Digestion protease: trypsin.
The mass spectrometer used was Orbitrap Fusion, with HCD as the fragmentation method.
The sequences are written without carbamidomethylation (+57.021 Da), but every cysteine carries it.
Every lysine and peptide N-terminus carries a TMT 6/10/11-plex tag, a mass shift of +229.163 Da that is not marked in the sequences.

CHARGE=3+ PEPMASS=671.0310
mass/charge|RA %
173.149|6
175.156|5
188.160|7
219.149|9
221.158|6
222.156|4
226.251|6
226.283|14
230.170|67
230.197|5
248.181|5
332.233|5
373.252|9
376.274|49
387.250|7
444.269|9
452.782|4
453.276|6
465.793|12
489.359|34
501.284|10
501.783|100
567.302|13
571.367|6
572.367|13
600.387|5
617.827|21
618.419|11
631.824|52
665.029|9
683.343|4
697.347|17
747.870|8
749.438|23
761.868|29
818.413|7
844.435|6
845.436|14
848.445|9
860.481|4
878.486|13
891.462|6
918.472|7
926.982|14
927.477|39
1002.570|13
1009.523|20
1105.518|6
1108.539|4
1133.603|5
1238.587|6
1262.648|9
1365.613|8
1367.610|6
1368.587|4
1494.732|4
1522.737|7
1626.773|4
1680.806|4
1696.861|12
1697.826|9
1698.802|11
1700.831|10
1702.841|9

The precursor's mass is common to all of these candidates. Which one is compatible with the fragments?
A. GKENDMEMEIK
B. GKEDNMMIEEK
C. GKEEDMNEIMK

Pick A, GKENDMEMEIK.

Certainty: secure, 99%
Matched peaks: 376.27 [y1], 489.36 [y2], 749.44 [y4], 878.49 [y5], 1009.52 [y6], 1238.59 [y8], 387.25 [b3²⁺], 444.27 [b4²⁺], 1002.57 [b5], 501.78 [b5²⁺], 1133.60 [b6], 567.30 [b6²⁺], 1262.65 [b7], 631.82 [b7²⁺], 697.35 [b8²⁺], 1522.74 [b9], 761.87 [b9²⁺], 818.41 [b10²⁺], 600.39 [y3-H2O], 860.48 [y5-H2O], 1494.73 [a9], 665.03 [precursor-H2O³⁺], 230.17 [cleaved tag]